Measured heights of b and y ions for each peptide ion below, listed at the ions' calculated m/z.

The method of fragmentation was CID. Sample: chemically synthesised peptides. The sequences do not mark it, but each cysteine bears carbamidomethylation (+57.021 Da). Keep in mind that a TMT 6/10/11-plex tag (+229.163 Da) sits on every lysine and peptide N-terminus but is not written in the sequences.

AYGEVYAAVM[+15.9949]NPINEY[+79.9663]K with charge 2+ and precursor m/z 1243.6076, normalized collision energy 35
376.276 9 y1+
464.271 9 b2+
521.292 9 b3+
619.305 18 y2+
650.335 43 b4+
667.307 2 y8++
716.841 2 y9++
748.348 5 y3+
749.403 59 b5+
752.359 2 y10++
862.391 35 y4+
869.410 1 y12++
912.466 53 b6+
918.944 3 y13++
975.475 17 y5+
983.504 74 b7+
1054.541 82 b8+
1072.528 100 y6+
1093.508 2 y16++
1153.609 83 b9+
1186.571 96 y7+
1300.645 23 b10+
1333.606 26 y8+
1414.687 44 b11+
1432.674 24 y9+
1503.712 30 y10+
1511.740 9 b12+
1574.749 19 y11+
1624.824 10 b13+
1737.812 11 y12+
1738.867 26 b14+
1836.880 6 y13+
1867.910 9 b15+

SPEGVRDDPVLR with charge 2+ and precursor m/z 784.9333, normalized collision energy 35
484.324 100 y4+
485.277 14 y8++
513.788 1 y9++
543.298 10 b3+
599.351 13 y5+
600.319 3 b4+
626.836 2 y11++
697.878 2 b11++
714.378 2 y6+
855.489 2 b6+
970.516 17 b7+
1026.569 4 y9+
1085.542 89 b8+
1394.748 3 b11+

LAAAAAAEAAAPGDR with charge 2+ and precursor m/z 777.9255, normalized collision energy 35
290.146 2 y2+
343.254 57 b1+
347.167 1 y3+
414.291 59 b2+
444.220 66 y4+
485.328 74 b3+
515.257 28 y5+
556.366 80 b4+
586.294 24 y6+
606.802 1 y14++
627.403 89 b5+
657.331 98 y7+
698.440 88 b6+
786.374 15 y8+
857.411 54 y9+
898.520 86 b8+
928.448 69 y10+
969.557 56 b9+
999.485 79 y11+
1040.594 77 b10+
1070.522 74 y12+
1111.631 85 b11+
1141.560 65 y13+
1212.597 100 y14+
1380.732 24 b14+

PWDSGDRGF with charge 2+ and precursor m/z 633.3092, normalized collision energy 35
223.108 4 y2+
327.223 1 b1+
379.209 64 y3+
470.201 2 y8++
494.236 5 y4+
513.302 32 b2+
522.259 34 b7++
550.770 18 b8++
551.257 13 y5+
628.329 68 b3+
638.289 100 y6+
715.361 9 b4+
753.316 12 y7+
772.383 7 b5+
887.410 71 b6+
939.396 7 y8+

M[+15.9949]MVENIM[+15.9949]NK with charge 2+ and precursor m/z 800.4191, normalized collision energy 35
376.276 3 y1+
490.319 1 y2+
508.246 1 b2+
637.354 2 y3+
736.357 100 b4+
850.400 1 b5+
864.481 2 y5+
963.484 2 b6+
993.524 2 y6+
1224.562 1 b8+

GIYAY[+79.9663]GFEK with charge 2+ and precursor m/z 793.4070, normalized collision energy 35
287.192 35 b1+
376.276 46 y1+
400.276 59 b2+
505.318 19 y2+
563.339 56 b3+
593.773 2 y7++
634.376 32 b4+
652.387 10 y3+
709.408 35 y4+
877.406 20 b5+
934.427 9 b6+
952.438 32 y5+
1023.475 66 y6+
1081.496 20 b7+
1186.538 100 y7+
1210.538 49 b8+
1299.622 9 y8+

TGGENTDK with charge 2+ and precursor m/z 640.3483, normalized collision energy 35
331.218 8 b1+
376.276 77 y1+
388.239 2 b2+
418.222 1 y5++
445.261 4 b3+
475.243 2 y7++
491.303 7 y2+
574.303 16 b4+
592.350 13 y3+
688.346 7 b5+
706.393 19 y4+
789.394 4 b6+
835.436 3 y5+
892.457 5 y6+
904.421 100 b7+
949.479 19 y7+

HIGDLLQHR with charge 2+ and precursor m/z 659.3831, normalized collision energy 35
277.164 2 y4++
312.178 7 y2+
326.684 2 b4++
367.229 50 b1+
383.226 2 b5++
440.236 7 y3+
480.313 33 b2+
503.798 3 b7++
537.335 8 b3+
553.320 8 y4+
572.327 10 b8++
652.362 100 b4+
666.405 100 y5+
765.446 12 b5+
781.432 6 y6+
838.453 61 y7+
878.530 14 b6+
951.537 54 y8+
1006.588 28 b7+
1143.647 28 b8+

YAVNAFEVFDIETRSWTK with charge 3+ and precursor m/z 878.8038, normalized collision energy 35
376.276 19 y1+
393.234 11 b1+
464.271 13 b2+
477.323 9 y2+
504.295 45 y6++
563.339 12 b3+
568.817 3 y7++
625.359 100 y8++
663.403 10 y3+
677.382 16 b4+
682.872 5 y9++
748.419 24 b5+
750.435 19 y4+
756.406 10 y10++
805.941 24 y11++
870.462 11 y12++
895.488 9 b6+
906.536 2 y5+
942.988 15 b14++
943.996 16 y13++
979.515 16 y14++
986.504 7 b15++
1007.584 7 y6+
1024.530 20 b7+
1036.536 26 y15++
1079.544 5 b16++
1086.070 22 y16++
1121.589 37 y17++
1123.599 10 b8+
1130.068 6 b17++
1136.626 6 y7+
1249.710 6 y8+
1270.667 5 b9+
1364.737 3 y9+
1385.694 30 b10+
1498.778 2 b11+
1511.806 3 y10+
1610.874 2 y11+
1627.821 7 b12+